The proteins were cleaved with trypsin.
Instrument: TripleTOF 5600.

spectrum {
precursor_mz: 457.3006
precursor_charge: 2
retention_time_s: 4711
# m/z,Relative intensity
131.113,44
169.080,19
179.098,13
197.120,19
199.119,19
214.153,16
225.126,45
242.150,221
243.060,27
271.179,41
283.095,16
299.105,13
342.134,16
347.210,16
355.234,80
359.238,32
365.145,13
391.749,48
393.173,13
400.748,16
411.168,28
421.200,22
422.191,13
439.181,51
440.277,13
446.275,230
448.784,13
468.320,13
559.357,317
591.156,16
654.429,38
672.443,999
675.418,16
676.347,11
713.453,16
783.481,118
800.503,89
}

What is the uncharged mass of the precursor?
912.587 Da, i.e. (m/z − 1.00728) × 2.

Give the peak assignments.
ion	m/z
a2	214.153
b2-NH3	225.126
b2	242.150
y2-NH3	271.179
b3	355.234
y3	359.238
y7-H2O++	391.749
y7++	400.748
y4	446.275
parent-NH3++	448.784
b4	468.320
y5	559.357
y6-H2O	654.429
y6	672.443
y7-NH3	783.481
y7	800.503

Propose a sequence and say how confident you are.
LQLLSALR
ID confidence: high
Other candidates: n/a

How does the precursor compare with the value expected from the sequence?
The mass error is +12.0 ppm, as the calculated m/z is 457.2951.